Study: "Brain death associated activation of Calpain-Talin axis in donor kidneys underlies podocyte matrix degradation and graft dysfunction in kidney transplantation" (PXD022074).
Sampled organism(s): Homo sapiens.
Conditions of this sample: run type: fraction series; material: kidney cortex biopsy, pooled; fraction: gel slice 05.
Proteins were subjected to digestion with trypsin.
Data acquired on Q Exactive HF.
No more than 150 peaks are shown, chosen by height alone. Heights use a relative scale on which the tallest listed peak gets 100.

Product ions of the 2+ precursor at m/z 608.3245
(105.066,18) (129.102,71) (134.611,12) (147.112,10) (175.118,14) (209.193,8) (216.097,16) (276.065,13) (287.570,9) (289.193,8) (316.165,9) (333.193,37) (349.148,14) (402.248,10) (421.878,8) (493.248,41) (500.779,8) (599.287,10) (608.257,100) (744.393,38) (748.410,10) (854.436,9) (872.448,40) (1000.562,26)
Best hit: SQKQNIDINR
Probability: 0.99
Mods: none
Theoretical neutral mass: 1214.6367 Da
Intensity explained: 30%
Bonds covered: 5 of 9
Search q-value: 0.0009
From protein: Dedicator of cytokinesis protein 1 (DOCK1, Q14185)
Measured neutral mass: 1214.634 Da
Order taken from the database: S1-Q2, N5-D7, I8-N9
Annotation: 175.118 (y_1+), 402.248 (y_3+), 744.393 (y_6+), 872.448 (y_7+), 1000.562 (y_8+), 500.779 (y_8++), 216.097 (b_2+), 854.436 (y_7-H2O+)